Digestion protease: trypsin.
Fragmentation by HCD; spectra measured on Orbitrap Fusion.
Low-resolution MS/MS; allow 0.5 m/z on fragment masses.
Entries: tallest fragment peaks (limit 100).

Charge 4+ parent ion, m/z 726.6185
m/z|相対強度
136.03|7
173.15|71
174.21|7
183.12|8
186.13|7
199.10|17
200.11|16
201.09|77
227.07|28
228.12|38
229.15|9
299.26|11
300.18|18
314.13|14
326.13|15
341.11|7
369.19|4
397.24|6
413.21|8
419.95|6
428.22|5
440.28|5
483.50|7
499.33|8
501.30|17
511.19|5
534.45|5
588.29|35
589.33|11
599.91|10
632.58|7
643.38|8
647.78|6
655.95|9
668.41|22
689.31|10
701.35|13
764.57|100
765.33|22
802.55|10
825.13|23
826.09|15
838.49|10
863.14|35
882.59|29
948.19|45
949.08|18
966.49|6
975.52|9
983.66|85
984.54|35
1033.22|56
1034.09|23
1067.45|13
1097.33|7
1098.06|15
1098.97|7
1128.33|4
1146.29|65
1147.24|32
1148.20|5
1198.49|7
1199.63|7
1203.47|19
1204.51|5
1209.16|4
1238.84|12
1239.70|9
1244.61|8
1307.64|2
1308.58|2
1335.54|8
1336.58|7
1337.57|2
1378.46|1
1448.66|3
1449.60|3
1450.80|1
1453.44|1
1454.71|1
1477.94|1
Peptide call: none found